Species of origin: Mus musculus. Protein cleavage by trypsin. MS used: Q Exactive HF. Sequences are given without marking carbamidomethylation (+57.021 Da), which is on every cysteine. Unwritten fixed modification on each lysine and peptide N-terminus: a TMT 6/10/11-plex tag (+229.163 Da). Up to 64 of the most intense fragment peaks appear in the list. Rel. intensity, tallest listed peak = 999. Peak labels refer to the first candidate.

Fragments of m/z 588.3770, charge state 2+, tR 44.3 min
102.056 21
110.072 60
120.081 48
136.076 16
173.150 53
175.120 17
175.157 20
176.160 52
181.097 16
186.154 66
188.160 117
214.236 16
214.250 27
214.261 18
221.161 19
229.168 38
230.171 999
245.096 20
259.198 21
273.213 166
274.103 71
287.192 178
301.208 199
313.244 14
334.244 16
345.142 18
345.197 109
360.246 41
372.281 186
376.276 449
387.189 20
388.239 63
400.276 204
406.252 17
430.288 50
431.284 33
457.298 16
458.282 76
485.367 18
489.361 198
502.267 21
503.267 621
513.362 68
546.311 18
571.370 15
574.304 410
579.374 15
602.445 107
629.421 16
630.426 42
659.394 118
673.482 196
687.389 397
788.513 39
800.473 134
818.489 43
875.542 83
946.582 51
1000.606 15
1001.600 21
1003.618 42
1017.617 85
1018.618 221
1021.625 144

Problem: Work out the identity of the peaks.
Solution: y1 +K 376.276, y2 +L 489.361, y3 +L 602.445, y4 +A 673.482, y5 +D 788.513, y6 +S 875.542, b1 +A 301.208, b2 +S 388.239, b3 +D 503.267, b4 +A 574.304, b5 +L 687.389, b6 +L 800.473, a1 273.213, a2 360.246, a4 546.311, a5 659.394, parent-H2O++ 579.374, int(SDA) 274.103, int(SDAL) 387.189, whole tag 230.171

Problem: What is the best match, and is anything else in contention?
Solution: {"ASDALLK": 0.99}

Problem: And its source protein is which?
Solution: B-cell receptor-associated protein 29 (Bcap29, Q61334), residues 193 to 199.

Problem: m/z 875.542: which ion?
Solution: The peak at m/z 875.542 comes from y6, that is, the last 6 residues (SDALLK), charge 1+.